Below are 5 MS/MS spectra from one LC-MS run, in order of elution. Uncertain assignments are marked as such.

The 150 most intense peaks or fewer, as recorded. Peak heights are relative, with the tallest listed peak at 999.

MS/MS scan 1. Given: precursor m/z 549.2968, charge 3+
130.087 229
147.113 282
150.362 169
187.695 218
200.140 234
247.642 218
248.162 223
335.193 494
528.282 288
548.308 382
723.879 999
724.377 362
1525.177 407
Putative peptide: AKAEQAKEEIAAASTK (prob. 90%)
Ion assignments: y14++ at 723.879 | y3 at 335.193 | y14++ iso1 at 724.377 | b5 at 528.282 | y1 at 147.113 | b2 at 200.140 | y1-NH3 at 130.087 | y2 at 248.162

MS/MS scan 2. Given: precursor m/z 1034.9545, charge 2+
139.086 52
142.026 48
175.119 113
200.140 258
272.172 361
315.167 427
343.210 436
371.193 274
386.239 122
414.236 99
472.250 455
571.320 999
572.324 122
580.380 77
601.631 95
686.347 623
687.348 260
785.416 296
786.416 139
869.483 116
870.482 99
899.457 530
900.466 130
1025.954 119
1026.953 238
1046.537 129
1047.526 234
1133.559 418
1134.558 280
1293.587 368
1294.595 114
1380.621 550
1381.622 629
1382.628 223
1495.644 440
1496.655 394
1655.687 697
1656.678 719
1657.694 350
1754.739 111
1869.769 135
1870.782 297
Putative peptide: AKDVC(cam)DSC(cam)SFNVDVEAPR (prob. 99%)
Ion assignments: y5 at 571.320 | y14 iso1 at 1656.678 | y14 at 1655.687 | y12 iso1 at 1381.622 | y6 at 686.347 | y12 at 1380.621 | y8 at 899.457 | y4 at 472.250 | y13 at 1495.644 | y3 at 343.210 | b3 at 315.167 | y10 at 1133.559 | y13 iso1 at 1496.655 | y11 at 1293.587 | y2 at 272.172 | y14 iso2 at 1657.694 | y16 iso1 at 1870.782 | y7 at 785.416 | y10 iso1 at 1134.558 | y6 iso1 at 687.348 | b2 at 200.140 | y12 iso2 at 1382.628 | y7 iso1 at 786.416 | y16 at 1869.769 | y8 iso1 at 900.466 | y9 at 1046.537 | a4 at 386.239 | y5 iso1 at 572.324 | p-H2O++ at 1025.954 | y11 iso1 at 1294.595 | y1 at 175.119 | y15 at 1754.739 | b4 at 414.236

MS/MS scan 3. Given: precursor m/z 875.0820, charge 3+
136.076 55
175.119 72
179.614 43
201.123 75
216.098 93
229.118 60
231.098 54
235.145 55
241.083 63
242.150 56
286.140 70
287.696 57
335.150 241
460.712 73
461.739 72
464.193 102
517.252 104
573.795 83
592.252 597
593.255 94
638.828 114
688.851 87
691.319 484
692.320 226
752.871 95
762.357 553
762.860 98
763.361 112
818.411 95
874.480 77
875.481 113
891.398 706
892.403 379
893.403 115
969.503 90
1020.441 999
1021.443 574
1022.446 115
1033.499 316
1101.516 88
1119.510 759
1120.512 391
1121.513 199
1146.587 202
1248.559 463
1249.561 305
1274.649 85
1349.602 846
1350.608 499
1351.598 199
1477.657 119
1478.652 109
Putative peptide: KKM(ox)DADLSQLQTEVEEAVQEC(cam)R (prob. 99%)
Ion assignments: y8 at 1020.441 | y11 at 1349.602 | y9 at 1119.510 | y7 at 891.398 | y4 at 592.252 | y8 iso1 at 1021.443 | y6 at 762.357 | y11 iso1 at 1350.608 | y5 at 691.319 | y10 at 1248.559 | y9 iso1 at 1120.512 | y7 iso1 at 892.403 | b9 at 1033.499 | y10 iso1 at 1249.561 | y2 at 335.150 | y5 iso1 at 692.320 | b10 at 1146.587 | y9 iso2 at 1121.513 | y12 at 1477.657 | y8 iso2 at 1022.446 | y7 iso2 at 893.403 | y6 iso1 at 763.361 | y12 iso1 at 1478.652 | b9++ at 517.252 | y3 at 464.193 | b13++ at 752.871 | b7 at 818.411 | y4 iso1 at 593.255 | int(SQ) at 216.098 | b9-CH4SO at 969.503 | b11 at 1274.649 | b10++ at 573.795 | int(LS) at 201.123 | y1 at 175.119 | int(DL) at 229.118 | int(QL) at 242.150 | int(TE) at 231.098

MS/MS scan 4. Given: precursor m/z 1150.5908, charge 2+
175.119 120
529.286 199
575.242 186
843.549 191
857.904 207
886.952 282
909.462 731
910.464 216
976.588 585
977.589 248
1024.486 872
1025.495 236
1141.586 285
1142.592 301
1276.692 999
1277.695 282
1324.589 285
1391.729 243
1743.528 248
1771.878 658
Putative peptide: VSWRPPADDGGADILGYILER (prob. 90%)
Ion assignments: y12 at 1276.692 | b9 at 1024.486 | b8 at 909.462 | y17 at 1771.878 | y8 at 976.588 | p-H2O++ at 1141.586 | b13 at 1324.589 | y12 iso1 at 1277.695 | y8 iso1 at 977.589 | y13 at 1391.729 | b9 iso1 at 1025.495 | b8 iso1 at 910.464 | b4 at 529.286 | y1 at 175.119

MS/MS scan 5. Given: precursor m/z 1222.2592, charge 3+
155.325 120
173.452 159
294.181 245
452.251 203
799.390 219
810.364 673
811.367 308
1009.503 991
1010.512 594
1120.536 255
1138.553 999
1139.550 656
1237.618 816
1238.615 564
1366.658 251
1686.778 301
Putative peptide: VSAENAAGVSDPSEILGPLTADDAFVEPTMDLSAFK (prob. 60%)
Ion assignments: y10 at 1138.553 | y9 at 1009.503 | y11 at 1237.618 | y10 iso1 at 1139.550 | y9 iso1 at 1010.512 | y11 iso1 at 1238.615 | y10-H2O at 1120.536 | y12-H2O at 1366.658 | y2 at 294.181 | b9 at 799.390 | y4 at 452.251

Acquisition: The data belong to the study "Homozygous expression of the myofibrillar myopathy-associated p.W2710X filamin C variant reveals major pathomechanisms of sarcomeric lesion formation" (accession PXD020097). Source organism: Mus musculus. Proteolysis: trypsin. Spectra from Q Exactive.